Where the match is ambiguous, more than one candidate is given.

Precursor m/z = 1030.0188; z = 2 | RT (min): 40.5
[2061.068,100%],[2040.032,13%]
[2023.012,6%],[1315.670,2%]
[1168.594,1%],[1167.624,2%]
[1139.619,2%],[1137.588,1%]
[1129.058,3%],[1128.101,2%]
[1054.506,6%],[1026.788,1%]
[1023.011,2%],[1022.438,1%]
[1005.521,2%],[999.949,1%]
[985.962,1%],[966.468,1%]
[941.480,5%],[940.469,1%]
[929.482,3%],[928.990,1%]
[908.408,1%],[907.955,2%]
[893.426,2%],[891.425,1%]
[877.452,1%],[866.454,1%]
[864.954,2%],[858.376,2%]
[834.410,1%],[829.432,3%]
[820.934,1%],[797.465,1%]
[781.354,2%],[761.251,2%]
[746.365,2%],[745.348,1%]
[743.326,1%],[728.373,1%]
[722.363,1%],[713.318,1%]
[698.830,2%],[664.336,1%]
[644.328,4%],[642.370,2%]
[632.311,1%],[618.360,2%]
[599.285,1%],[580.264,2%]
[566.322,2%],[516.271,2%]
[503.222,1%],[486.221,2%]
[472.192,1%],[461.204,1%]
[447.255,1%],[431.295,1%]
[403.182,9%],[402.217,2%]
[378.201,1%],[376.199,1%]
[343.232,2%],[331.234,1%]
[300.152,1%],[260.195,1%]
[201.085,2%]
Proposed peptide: TTEALQTFINEHDLDALK (0.90)
Modified residues: none
Elemental formula: C90H143N23O32
Calculated monoisotopic mass: 2058.0269 Da
Precursor error: -1.9 ppm
Backbone bonds with an ion: 9 of 17
Fragment ions:
y2 +LK: 260.20
y3 +A: 331.23
y8: 940.47
y9 +N: 1054.51
y10 +I: 1167.62
y16++: 928.99
b4: 403.18
b5 +L: 516.27
b6 +Q: 644.33
b9 +TFI: 1005.52
b16-H2O++: 891.43

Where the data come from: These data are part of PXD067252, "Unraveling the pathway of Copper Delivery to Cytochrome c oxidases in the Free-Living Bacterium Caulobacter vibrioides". Sample source (organism): Caulobacter vibrioides NA1000. Sample details: strain: NA1000; material: whole cells. Enzyme: trypsin. MS instrument: timsTOF Pro.